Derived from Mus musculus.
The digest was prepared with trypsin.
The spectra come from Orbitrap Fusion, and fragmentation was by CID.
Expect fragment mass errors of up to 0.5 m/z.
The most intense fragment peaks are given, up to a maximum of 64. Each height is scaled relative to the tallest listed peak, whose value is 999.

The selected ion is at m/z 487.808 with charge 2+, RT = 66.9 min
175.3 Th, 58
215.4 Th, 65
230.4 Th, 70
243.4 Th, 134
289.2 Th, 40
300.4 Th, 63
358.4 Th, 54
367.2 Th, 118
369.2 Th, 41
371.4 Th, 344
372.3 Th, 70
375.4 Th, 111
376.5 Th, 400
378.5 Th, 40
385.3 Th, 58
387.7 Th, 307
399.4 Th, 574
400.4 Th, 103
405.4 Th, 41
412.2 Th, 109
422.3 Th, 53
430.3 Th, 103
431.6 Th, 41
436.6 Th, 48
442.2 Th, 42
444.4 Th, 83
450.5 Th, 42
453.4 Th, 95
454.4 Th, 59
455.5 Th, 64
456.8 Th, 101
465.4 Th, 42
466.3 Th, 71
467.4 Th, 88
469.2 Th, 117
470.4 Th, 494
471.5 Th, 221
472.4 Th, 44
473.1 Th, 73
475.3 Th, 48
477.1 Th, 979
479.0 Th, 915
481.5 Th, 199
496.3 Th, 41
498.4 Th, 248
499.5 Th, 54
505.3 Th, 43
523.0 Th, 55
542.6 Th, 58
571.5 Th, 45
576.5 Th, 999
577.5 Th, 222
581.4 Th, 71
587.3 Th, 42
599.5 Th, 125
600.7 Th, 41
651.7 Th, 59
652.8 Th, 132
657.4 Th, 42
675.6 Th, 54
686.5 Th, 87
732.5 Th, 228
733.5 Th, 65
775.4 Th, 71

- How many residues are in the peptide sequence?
  7 residues.

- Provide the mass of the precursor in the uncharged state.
  Neutral mass: 973.601 Da; formula: (m/z − 1.00728) × 2.

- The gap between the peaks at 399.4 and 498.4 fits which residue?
  A difference of 99.0 is observed; it matches valine (V), residue mass 99.1.

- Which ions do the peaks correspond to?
  376.5: y1, 477.1: y2, 576.5: y3, 675.6: y4, 732.5: y5, 367.2: y5++, 243.4: b2, 300.4: b3, 399.4: b4, 498.4: b5, 599.5: b6, 581.4: b6-H2O, 479.0: precursor-H2O++, 400.4: b4 M+1, 499.5: b5 M+1, 577.5: y3 M+1, 733.5: y5 M+1

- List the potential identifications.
  LEGVVTK[+229.1629]
Est. probability: 0.99
Close rivals: n/a

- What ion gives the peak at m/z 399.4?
  It is b4 at m/z 399.4: the first 4 residues (LEGV), charge 1+.

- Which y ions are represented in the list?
  y1, y2, y3, y4 and y5.

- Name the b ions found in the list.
  b2, b3, b4, b5 and b6.